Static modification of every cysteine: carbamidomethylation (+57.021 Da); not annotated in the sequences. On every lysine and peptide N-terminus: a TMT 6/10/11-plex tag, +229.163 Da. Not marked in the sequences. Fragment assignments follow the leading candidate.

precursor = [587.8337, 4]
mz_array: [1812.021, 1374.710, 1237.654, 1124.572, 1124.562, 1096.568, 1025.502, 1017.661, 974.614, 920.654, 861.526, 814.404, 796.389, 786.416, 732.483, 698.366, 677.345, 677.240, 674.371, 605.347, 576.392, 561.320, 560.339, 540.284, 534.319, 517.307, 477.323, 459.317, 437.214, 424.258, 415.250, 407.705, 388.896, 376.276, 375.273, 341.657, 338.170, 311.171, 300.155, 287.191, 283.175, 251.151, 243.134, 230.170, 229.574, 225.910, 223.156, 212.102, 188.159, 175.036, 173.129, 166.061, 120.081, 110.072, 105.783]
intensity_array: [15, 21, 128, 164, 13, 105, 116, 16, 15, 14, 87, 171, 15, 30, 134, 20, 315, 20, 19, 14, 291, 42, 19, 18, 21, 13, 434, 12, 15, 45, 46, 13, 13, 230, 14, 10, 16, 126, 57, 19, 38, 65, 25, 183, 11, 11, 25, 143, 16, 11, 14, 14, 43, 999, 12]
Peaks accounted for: 376.276: y1 +K, 477.323: y2 +T, 576.392: y3 +V, 732.483: y5 +GV, 861.526: y6 +E, 974.614: y7 +L, 287.191: b1 +G, 415.250: b2 +Q, 677.345: b4 +FD, 814.404: b5 +H, 407.705: b5^2, 1025.502: b7 +PN, 1124.572: b8 +V, 1237.654: b9 +I, 1374.710: b10 +H, 459.317: y2-18, 796.389: b5-18, 534.319: a3, 1096.568: a8, 212.102: internal PN, 223.156: internal IH-28, 243.134: internal LE, 251.151: internal IH, 300.155: internal LEG, 311.171: internal PNV, 424.258: internal PNVI, 437.214: internal HLEG, 110.072: imm. H, 120.081: imm. F, 230.170: whole tag
Plausible peptides:
#1 GQFDHPNVIHLEGVVTK	99%
Chemical formula: C101[13C]8H172N26[15N]2O29
Mass error: +0.1 ppm
Bond coverage: 13 of 16
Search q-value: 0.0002
Observed mass: 2347.306 Da
Peptide ends: one end was not made by the enzyme
Order taken from the database: F3-D4, P6-N7, G13-V14

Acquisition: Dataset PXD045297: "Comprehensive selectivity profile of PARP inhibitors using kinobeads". Sample source (organism): Homo sapiens. Sample details: material: lysate mix of HEK293, K-562, HepG2 cells and placenta; method: kinobeads pull-down, TMT labelled. Proteins were cut into peptides with trypsin.